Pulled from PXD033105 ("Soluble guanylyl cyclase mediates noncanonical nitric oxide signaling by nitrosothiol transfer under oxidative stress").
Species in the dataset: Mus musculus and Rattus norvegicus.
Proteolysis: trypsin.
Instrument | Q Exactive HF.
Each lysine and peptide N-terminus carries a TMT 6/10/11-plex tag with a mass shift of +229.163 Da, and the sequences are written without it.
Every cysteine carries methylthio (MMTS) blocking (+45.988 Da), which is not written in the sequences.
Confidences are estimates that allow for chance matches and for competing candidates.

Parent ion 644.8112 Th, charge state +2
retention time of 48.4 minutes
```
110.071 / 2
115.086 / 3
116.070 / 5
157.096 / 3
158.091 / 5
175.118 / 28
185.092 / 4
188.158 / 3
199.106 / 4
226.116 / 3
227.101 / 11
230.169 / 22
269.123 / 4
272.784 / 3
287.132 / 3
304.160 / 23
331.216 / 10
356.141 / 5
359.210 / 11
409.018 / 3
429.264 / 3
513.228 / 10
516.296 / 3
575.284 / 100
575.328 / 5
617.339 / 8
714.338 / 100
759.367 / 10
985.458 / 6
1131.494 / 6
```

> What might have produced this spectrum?
ETDPSPEER
Confidence: near certain, 99%
Could also be: none close

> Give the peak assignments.
b3 (575.284); y6 (714.338); y1 (175.118); y2 (304.160); tag ion (230.169); PE internal (227.101); b1 (359.210); y4-NH3 (513.228); a1 (331.216); b5 (759.367); b7 (985.458); y1-NH3 (158.091); PEE internal (356.141); PS internal (185.092); PE-CO internal (199.106); y2-NH3 (287.132); PS-CO internal (157.096)

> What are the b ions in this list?
b1, b3, b5 and b7.